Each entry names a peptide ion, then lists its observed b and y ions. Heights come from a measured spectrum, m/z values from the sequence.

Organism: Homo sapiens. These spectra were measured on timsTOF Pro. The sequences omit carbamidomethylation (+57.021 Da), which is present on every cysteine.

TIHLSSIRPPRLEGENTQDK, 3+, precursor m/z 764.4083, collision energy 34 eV
- 262.14 : 16 y2
- 352.20 : 90 b3
- 465.28 : 15 b4
- 900.99 : 47 b16++
- 913.97 : 41 y16++
- 970.51 : 44 y17++
- 1039.04 : 27 y18++
- 1073.06 : 100 b19++

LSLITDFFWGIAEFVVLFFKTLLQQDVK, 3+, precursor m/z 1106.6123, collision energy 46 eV
- 314.21 : 42 b3
- 427.29 : 36 b4
- 489.27 : 100 y4
- 528.34 : 54 b5
- 610.36 : 55 y10++
- 643.37 : 67 b6
- 730.41 : 42 y6
- 790.43 : 54 b7
- 937.50 : 28 b8
- 944.54 : 63 y8
- 977.56 : 45 y16++
- 1013.07 : 56 y17++
- 1069.62 : 31 y18++
- 1072.64 : 33 y9
- 1098.13 : 56 y19++
- 1191.17 : 49 y20++
- 1264.70 : 94 y21++
- 1338.24 : 29 y22++
- 1395.75 : 29 y23++
- 1446.27 : 17 y24++

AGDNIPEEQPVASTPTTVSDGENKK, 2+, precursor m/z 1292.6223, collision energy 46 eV
- 358.14 : 100 b4
- 471.22 : 24 b5
- 575.31 : 62 y5
- 777.37 : 24 y7
- 954.42 : 50 b9
- 1150.54 : 52 b11
- 1175.59 : 100 y11

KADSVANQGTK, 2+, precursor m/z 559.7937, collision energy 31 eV
- 248.16 : 61 y2
- 305.18 : 22 y3
- 315.17 : 45 b3
- 402.20 : 21 b4
- 433.24 : 48 y4
- 501.27 : 34 b5
- 547.28 : 67 y5
- 572.30 : 28 b6
- 618.32 : 100 y6
- 686.35 : 25 b7
- 717.39 : 39 y7
- 804.42 : 53 y8
- 814.41 : 10 b8
- 871.43 : 70 b9
- 919.45 : 61 y9
- 972.47 : 52 b10
- 990.49 : 41 y10

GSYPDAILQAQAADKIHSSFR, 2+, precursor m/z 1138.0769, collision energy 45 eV
- 496.25 : 100 y4
- 591.24 : 22 b6
- 633.31 : 57 y5
- 704.33 : 40 b7
- 817.41 : 44 b8
- 874.49 : 9 y7
- 989.52 : 9 y8
- 1016.50 : 21 b10
- 1571.83 : 27 y14

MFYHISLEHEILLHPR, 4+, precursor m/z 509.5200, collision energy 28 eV
- 272.17 : 38 y2
- 409.23 : 68 y3
- 507.80 : 51 y8++
- 522.31 : 14 y4
- 572.32 : 38 y9++
- 579.77 : 49 b9++
- 635.40 : 29 y5
- 672.38 : 76 y11++
- 692.32 : 12 b5
- 700.84 : 100 b11++
- 728.92 : 66 y12++
- 748.48 : 60 y6
- 779.35 : 64 b6
- 797.45 : 90 y13++
- 877.53 : 56 y7
- 1143.63 : 13 y9